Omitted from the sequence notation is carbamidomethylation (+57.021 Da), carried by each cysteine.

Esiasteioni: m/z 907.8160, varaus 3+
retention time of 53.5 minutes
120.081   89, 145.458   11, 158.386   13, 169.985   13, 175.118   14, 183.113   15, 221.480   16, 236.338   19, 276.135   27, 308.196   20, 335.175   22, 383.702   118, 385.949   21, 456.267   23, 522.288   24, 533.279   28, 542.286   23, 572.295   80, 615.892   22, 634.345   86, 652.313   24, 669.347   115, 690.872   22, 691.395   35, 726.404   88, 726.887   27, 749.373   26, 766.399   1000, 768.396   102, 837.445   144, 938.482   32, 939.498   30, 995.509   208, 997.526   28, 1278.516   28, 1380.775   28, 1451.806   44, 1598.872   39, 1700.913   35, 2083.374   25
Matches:
- FRNPPLVN(deam)GSLALAFQGTAPPPNWR 90%
- FRN(deam)PPLVNGSLALAFQGTAPPPNWR 5%
Modified residues: deamidation on N8
Calculated mass: 2720.4187 Da
Mass error: +2.7 ppm
Explained intensity: 83%
Backbone bonds with an ion: 13 of 24
From protein: Cell cycle control protein 50B (TMEM30B, Q3MIR4)
Location: 206-230
Protein's organism: Homo sapiens
Residues whose order the peaks leave open: F1-N8, G9-S10, L11-A12, P22-W24
Explained peaks for the first candidate: 766.399 = y6; 995.509 = y9; 837.445 = y7; 383.702 = y6^2; 669.347 = y5; 120.081 = imm(F); 726.404 = b14^2; 634.345 = b12^2; 572.295 = y4; 1451.806 = b14; 1598.872 = b15; 938.482 = y8; 939.498 = b8; 533.279 = b10-H2O^2; 1380.775 = b13; 276.135 = internal FQ; 749.373 = y6-NH3; 652.313 = y5-NH3; 542.286 = b10^2; 335.175 = y5^2; 690.872 = b13^2; 308.196 = internal PPL; 175.118 = y1

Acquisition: Organism: Homo sapiens. The digest was prepared with trypsin. Ions fragmented via HCD.